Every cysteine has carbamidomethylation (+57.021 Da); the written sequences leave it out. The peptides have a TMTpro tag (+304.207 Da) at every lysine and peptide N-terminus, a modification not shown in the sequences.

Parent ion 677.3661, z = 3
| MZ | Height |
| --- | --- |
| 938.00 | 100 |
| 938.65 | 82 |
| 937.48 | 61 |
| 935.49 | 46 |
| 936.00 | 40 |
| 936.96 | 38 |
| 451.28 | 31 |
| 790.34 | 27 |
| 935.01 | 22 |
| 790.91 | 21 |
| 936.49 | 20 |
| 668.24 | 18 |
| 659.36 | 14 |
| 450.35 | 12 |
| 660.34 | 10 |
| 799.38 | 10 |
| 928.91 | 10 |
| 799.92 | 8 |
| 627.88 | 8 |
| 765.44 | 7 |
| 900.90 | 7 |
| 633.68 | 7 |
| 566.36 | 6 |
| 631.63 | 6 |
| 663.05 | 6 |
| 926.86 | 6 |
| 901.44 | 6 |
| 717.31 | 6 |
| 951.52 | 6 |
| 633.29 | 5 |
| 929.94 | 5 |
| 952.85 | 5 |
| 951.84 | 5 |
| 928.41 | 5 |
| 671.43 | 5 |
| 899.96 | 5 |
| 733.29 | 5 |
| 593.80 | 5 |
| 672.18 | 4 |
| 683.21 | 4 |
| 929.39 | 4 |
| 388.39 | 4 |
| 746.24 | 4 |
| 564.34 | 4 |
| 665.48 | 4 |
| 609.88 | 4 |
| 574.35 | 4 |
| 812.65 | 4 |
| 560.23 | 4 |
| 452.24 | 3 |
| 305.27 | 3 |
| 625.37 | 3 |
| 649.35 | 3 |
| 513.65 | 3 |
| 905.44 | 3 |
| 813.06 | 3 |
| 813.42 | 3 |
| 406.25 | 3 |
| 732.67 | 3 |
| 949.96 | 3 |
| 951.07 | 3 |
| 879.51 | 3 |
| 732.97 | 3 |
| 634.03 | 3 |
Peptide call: none found
Measured neutral mass: 2029.076 Da

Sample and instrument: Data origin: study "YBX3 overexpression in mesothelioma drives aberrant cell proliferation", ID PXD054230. The material is from Homo sapiens. Sample details: material: cultured cells; mixed conditions: mesothelioma patient-derived cell lines 7T, 8T, 13T and healthy primary control cells. Enzyme: trypsin. The mass spectrometer used was Orbitrap Fusion Lumos, with CID as the fragmentation method. MS2 resolution: low (0.5 m/z tolerance).